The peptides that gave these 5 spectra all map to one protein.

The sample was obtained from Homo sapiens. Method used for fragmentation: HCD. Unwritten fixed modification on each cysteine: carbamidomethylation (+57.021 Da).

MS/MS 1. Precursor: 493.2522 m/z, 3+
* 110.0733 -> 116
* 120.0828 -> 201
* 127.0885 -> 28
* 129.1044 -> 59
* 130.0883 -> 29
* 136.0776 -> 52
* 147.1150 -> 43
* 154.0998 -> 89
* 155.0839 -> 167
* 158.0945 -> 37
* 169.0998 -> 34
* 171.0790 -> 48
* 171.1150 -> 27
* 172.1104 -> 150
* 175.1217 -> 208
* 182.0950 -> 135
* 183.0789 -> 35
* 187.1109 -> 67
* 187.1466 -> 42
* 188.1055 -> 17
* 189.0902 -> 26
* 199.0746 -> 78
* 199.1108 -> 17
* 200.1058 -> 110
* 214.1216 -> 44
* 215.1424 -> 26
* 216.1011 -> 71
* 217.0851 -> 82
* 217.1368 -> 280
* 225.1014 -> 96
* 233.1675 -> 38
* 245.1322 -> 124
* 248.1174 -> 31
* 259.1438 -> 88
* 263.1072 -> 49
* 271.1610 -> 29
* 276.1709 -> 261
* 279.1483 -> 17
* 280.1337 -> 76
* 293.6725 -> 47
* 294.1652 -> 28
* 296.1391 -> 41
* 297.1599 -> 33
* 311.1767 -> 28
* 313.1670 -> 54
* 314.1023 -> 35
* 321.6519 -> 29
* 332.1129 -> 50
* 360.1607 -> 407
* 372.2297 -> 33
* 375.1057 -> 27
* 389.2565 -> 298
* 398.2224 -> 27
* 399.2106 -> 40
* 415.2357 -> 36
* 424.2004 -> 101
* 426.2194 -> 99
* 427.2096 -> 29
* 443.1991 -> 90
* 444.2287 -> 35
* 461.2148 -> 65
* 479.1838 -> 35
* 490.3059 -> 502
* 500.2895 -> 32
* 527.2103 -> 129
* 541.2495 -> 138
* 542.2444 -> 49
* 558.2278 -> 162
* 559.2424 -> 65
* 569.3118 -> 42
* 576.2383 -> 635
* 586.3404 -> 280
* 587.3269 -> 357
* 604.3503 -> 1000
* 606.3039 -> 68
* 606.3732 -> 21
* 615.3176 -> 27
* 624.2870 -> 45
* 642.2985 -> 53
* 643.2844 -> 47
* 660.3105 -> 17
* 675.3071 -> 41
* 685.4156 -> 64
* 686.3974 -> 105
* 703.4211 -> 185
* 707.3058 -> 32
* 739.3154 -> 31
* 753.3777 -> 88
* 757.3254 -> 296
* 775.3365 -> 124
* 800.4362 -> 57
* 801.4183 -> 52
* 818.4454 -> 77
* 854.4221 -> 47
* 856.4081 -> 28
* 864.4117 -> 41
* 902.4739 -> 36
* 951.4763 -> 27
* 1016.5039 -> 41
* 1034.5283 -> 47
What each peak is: 120.0828 [immonium F] | 158.0945 [y1-NH3] | 169.0998 [int. AP] | 172.1104 [a2] | 175.1217 [y1] | 182.0950 [b2-H2O] | 183.0789 [b2-NH3] | 187.1466 [int. TL-CO] | 188.1055 [int. NT-CO] | 189.0902 [int. DT-CO] | 199.0746 [int. DT-H2O] | 200.1058 [b2] | 214.1216 [int. VN] | 215.1424 [int. TL] | 216.1011 [int. NT] | 217.0851 [int. DT] | 217.1368 [int. PF-CO] | 245.1322 [int. PF] | 259.1438 [y2-NH3] | 263.1072 [int. FD] | 276.1709 [y2] | 279.1483 [b3-H2O] | 280.1337 [b3-NH3] | 293.6725 [y5-H2O++] | 294.1652 [y5-NH3++] | 297.1599 [b3] | 314.1023 [int. DTD-H2O] | 332.1129 [int. DTD] | 360.1607 [int. PFD] | 372.2297 [y3-NH3] | 389.2565 [y3] | 426.2194 [b4-H2O] | 444.2287 [b4] | 479.1838 [int. FDTD] | 490.3059 [y4] | 541.2495 [b5-H2O] | 576.2383 [int. PFDTD] | 586.3404 [y5-H2O] | 587.3269 [y5-NH3] | 604.3503 [y5] | 642.2985 [b6-H2O] | 643.2844 [b6-NH3] | 660.3105 [b6] | 675.3071 [int. PFDTDV] | 685.4156 [y6-H2O] | 686.3974 [y6-NH3] | 703.4211 [y6] | 757.3254 [b7-H2O] | 775.3365 [b7] | 800.4362 [y7-H2O] | 801.4183 [y7-NH3] | 818.4454 [y7] | 902.4739 [y8-NH3] | 1034.5283 [y9]
Interpretation: QAPFDTDVNTLTR, firm

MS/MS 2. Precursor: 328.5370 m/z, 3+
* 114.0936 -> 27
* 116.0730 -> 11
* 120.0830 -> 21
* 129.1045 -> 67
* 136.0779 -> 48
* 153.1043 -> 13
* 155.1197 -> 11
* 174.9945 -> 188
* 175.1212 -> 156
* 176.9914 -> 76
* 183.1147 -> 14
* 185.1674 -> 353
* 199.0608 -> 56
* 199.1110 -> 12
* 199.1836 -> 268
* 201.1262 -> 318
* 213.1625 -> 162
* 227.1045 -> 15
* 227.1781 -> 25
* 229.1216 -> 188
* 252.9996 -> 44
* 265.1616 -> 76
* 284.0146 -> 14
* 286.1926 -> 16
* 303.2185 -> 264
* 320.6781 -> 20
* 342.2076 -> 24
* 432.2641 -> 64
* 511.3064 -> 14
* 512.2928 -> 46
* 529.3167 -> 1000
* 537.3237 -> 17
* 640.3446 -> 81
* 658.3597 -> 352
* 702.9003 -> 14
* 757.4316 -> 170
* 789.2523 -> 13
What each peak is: 175.1212 [y1] | 185.1674 [int. IV-CO] | 199.1110 [int. EP-CO] | 199.1836 [a2] | 201.1262 [int. VE-CO] | 213.1625 [int. IV] | 227.1045 [int. EP] | 227.1781 [b2] | 229.1216 [int. VE] | 265.1616 [y4++] | 286.1926 [y2-NH3] | 303.2185 [y2] | 320.6781 [y5-H2O++] | 342.2076 [int. IVE] | 432.2641 [y3] | 511.3064 [y4-H2O] | 512.2928 [y4-NH3] | 529.3167 [y4] | 640.3446 [y5-H2O] | 658.3597 [y5] | 757.4316 [y6]
Interpretation: IIVEPEKR, firm

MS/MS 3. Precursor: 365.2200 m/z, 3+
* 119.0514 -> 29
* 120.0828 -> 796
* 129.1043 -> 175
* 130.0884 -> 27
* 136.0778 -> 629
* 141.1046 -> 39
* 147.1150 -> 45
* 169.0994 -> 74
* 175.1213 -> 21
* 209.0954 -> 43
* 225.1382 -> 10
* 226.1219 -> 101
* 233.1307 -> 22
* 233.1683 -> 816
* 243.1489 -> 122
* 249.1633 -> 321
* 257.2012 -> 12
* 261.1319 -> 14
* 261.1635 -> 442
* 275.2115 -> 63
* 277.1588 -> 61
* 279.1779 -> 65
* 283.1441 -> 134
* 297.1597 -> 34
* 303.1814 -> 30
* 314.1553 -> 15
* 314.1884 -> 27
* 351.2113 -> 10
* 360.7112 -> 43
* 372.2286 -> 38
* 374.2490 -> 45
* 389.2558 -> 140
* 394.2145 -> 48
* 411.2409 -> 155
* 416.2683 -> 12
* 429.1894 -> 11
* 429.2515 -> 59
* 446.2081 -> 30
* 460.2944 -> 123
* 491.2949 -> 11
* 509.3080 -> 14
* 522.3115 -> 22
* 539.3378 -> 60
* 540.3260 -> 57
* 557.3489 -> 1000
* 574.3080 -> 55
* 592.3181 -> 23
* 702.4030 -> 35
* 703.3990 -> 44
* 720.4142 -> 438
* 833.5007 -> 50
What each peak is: 120.0828 [immonium F] | 129.1043 [y1-H2O] | 130.0884 [y1-NH3] | 136.0778 [immonium Y] | 141.1046 [int. PA-CO] | 147.1150 [y1] | 169.0994 [int. PA] | 233.1683 [a2] | 243.1489 [int. NK] | 249.1633 [int. LY-CO] | 257.2012 [y2-H2O] | 261.1635 [b2] | 275.2115 [y2] | 277.1588 [int. LY] | 279.1779 [y5++] | 283.1441 [int. PAN] | 314.1884 [int. ANK] | 360.7112 [y6++] | 372.2286 [y3-NH3] | 374.2490 [b3] | 389.2558 [y3] | 411.2409 [int. PANK] | 446.2081 [int. YPAN] | 460.2944 [y4] | 540.3260 [y5-NH3] | 557.3489 [y5] | 720.4142 [y6] | 833.5007 [y7]
Interpretation: IFLYPANKK, firm

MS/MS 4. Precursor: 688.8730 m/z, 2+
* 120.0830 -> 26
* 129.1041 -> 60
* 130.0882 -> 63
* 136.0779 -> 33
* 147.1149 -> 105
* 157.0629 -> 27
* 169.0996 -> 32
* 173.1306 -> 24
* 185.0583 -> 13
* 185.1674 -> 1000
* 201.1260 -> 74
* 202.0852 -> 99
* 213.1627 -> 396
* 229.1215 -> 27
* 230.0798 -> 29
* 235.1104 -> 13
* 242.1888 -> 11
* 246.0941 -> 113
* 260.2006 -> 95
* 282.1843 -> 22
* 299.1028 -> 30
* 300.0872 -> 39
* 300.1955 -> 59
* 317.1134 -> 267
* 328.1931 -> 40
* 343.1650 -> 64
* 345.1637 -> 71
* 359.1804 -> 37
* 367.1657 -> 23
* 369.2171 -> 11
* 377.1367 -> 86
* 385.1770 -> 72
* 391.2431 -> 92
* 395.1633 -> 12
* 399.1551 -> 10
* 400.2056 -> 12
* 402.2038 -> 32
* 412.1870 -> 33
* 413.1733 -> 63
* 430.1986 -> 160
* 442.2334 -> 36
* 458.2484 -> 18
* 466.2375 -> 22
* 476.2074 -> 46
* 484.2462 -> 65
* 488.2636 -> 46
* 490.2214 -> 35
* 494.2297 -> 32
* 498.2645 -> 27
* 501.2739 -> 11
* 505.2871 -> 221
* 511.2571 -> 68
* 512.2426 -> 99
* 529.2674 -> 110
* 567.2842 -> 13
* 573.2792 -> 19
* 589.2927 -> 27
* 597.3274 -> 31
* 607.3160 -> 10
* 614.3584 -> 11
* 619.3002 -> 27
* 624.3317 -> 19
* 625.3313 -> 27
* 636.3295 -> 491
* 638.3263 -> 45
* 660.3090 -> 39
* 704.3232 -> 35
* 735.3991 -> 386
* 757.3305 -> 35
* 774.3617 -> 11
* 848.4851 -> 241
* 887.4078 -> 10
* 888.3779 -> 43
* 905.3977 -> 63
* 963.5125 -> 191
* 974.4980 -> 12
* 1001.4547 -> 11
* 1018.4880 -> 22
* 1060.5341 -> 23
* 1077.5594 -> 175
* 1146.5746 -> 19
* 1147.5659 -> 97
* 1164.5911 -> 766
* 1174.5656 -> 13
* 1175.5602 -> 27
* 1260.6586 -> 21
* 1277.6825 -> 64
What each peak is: 129.1041 [y1-H2O] | 130.0882 [y1-NH3] | 147.1149 [y1] | 173.1306 [int. LS-CO] | 185.1674 [a2] | 201.1260 [int. LS] | 202.0852 [int. SN] | 213.1627 [b2] | 229.1215 [int. DL] | 230.0798 [int. ND] | 242.1888 [y2-H2O] | 246.0941 [int. MN] | 260.2006 [y2] | 282.1843 [b3-H2O] | 299.1028 [int. SND-H2O] | 300.1955 [b3] | 317.1134 [int. SND] | 328.1931 [int. DLV] | 343.1650 [int. NDL] | 345.1637 [int. VMN] | 359.1804 [int. NML] | 377.1367 [int. MNM] | 391.2431 [y3] | 430.1986 [int. LSND] | 442.2334 [int. NDLV] | 458.2484 [int. LVMN] | 476.2074 [int. VMNM] | 488.2636 [y4-NH3] | 490.2214 [int. MNML] | 501.2739 [a5] | 505.2871 [y4] | 511.2571 [b5-H2O] | 512.2426 [b5-NH3] | 529.2674 [b5] | 619.3002 [y5-NH3] | 625.3313 [b6-NH3] | 636.3295 [y5] | 735.3991 [y6] | 848.4851 [y7] | 963.5125 [y8] | 1060.5341 [y9-NH3] | 1077.5594 [y9] | 1146.5746 [y10-H2O] | 1147.5659 [y10-NH3] | 1164.5911 [y10] | 1260.6586 [y11-NH3] | 1277.6825 [y11]
Interpretation: VLSNDLVMNMLK, firm

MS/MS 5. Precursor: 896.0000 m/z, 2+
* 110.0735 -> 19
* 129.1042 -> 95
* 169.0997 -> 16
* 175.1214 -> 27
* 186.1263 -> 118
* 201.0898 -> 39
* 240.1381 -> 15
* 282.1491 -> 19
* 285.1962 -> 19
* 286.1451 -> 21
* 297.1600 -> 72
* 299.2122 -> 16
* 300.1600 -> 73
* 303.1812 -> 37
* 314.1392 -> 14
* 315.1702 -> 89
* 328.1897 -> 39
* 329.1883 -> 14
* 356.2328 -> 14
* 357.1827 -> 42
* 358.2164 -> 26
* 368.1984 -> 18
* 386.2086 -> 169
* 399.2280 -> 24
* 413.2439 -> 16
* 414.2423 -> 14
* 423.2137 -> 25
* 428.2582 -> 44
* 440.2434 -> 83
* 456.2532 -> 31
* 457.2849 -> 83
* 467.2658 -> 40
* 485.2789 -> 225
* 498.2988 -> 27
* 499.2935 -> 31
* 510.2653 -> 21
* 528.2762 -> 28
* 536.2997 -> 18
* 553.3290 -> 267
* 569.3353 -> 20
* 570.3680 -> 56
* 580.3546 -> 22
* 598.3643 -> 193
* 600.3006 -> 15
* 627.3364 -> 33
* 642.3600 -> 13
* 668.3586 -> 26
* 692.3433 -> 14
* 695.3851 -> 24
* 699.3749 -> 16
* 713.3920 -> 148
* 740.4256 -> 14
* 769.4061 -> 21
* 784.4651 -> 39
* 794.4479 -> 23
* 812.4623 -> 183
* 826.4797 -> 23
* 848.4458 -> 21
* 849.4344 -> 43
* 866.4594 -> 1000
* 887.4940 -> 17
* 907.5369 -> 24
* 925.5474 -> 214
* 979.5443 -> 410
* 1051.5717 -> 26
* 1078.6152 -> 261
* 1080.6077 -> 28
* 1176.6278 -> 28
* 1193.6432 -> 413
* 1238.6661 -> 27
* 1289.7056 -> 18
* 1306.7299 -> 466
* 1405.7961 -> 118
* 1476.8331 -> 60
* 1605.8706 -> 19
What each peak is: 110.0735 [immonium H] | 169.0997 [b2-NH3] | 175.1214 [y1] | 186.1263 [b2] | 201.0898 [int. EA] | 282.1491 [int. EAV-H2O] | 297.1600 [b3-H2O] | 300.1600 [int. EAV] | 303.1812 [y2] | 314.1392 [int. PTD] | 315.1702 [b3] | 328.1897 [int. VLD] | 329.1883 [int. KEA] | 358.2164 [a4] | 368.1984 [b4-H2O] | 386.2086 [b4] | 399.2280 [int. AVLD] | 413.2439 [int. EAVL] | 423.2137 [y3-NH3] | 428.2582 [int. KEAV] | 440.2434 [y3] | 457.2849 [a5] | 467.2658 [b5-H2O] | 485.2789 [b5] | 536.2997 [y4-NH3] | 553.3290 [y4] | 570.3680 [a6] | 580.3546 [b6-H2O] | 598.3643 [b6] | 668.3586 [y5] | 692.3433 [int. PTDIHQ] | 695.3851 [b7-H2O] | 713.3920 [b7] | 769.4061 [y6] | 784.4651 [a8] | 794.4479 [b8-H2O] | 812.4623 [b8] | 848.4458 [y7-H2O] | 849.4344 [y7-NH3] | 866.4594 [y7] | 887.4940 [precursor-NH3++] | 907.5369 [b9-H2O] | 925.5474 [b9] | 979.5443 [y8] | 1078.6152 [y9] | 1193.6432 [y10] | 1289.7056 [y11-NH3] | 1306.7299 [y11] | 1405.7961 [y12] | 1476.8331 [y13] | 1605.8706 [y14]
Interpretation: GKEAVLDVIPTDIHQR, firm

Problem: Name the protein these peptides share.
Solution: Fructose-1,6-bisphosphatase 1 (FBP1, P09467).

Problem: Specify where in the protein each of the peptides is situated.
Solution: QAPFDTDVNTLTR (4-16), VLSNDLVMNMLK (76-87), IIVEPEKR (104-111), IFLYPANKK (262-270), GKEAVLDVIPTDIHQR (299-314).

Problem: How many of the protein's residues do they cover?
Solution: 17% (58 of 338 residues).